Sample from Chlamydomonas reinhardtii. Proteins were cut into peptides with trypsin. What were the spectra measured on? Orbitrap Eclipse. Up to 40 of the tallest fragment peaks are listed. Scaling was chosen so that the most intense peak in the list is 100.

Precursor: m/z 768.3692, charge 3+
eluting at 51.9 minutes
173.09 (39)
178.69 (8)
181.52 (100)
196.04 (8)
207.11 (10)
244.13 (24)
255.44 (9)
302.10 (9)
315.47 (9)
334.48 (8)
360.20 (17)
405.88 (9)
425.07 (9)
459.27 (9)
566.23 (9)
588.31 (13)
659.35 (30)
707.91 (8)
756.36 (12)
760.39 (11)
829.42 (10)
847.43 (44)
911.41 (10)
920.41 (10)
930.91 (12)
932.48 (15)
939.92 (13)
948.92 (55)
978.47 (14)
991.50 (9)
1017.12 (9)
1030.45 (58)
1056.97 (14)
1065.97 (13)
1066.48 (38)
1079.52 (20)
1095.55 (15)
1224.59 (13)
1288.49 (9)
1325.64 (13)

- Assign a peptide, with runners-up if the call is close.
  LRLTFGDEYETMSTAEVNAR
Conf.: confident
Competing matches: -

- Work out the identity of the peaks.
  y3+ at 360.20, y4+ at 459.27, y5+ at 588.31, y6+ at 659.35, y7+ at 760.39, y8+ at 847.43, y9+ at 978.47, y10+ at 1079.52, b8+ at 932.48, b9+ at 1095.55, b10+ at 1224.59, b11+ at 1325.64, y8-H2O+ at 829.42, internal GDE at 302.10

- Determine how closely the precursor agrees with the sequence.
  The error is -1.8 ppm relative to the theoretical m/z of 768.3706.

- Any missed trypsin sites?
  The number of missed sites is 1: after R2.

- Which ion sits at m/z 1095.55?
  Identity of m/z 1095.55: b9+ - the first 9 residues (LRLTFGDEY), charge 1+.